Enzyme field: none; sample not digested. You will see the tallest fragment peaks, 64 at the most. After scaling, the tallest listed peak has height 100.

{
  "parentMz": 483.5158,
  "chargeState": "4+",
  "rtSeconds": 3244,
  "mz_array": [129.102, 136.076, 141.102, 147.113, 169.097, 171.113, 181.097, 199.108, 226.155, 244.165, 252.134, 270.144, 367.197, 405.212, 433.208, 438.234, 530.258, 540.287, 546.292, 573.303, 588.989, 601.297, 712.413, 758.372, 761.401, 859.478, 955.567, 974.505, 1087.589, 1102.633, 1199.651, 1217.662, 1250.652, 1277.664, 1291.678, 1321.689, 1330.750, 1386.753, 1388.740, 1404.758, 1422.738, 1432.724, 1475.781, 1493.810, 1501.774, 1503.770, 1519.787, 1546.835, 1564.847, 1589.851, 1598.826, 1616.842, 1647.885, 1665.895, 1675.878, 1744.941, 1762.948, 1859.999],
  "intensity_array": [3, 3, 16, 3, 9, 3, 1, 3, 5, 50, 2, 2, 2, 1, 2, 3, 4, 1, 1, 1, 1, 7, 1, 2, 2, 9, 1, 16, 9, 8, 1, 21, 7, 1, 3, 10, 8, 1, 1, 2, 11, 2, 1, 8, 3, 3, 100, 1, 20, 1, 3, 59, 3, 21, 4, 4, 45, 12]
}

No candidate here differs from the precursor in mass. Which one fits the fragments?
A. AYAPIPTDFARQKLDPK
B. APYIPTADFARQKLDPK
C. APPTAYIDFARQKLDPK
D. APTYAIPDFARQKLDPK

C. Ion matches (b and y): 6 for A, 8 for B, 15 for C and 10 for D.

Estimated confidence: 0.99
Explained peaks:
147.113 → y_1
244.165 → y_2
955.567 → y_8
1102.633 → y_9
1217.662 → y_10
1330.750 → y_11
1493.810 → y_12
1564.847 → y_13
1665.895 → y_14
1762.948 → y_15
1859.999 → y_16
169.097 → b_2
367.197 → b_4
438.234 → b_5
601.297 → b_6
129.102 → y_1-H2O
226.155 → y_2-H2O
1199.651 → y_10-H2O
1546.835 → y_13-H2O
1647.885 → y_14-H2O
1744.941 → y_15-H2O
141.102 → a_2
573.303 → a_6
171.113 → internal-PT-CO
181.097 → internal-PT-H2O
199.108 → internal-PT
252.134 → internal-PTA-H2O
270.144 → internal-PTA
433.208 → internal-PTAY
530.258 → internal-PPTAY
546.292 → internal-PTAYI
136.076 → immonium Y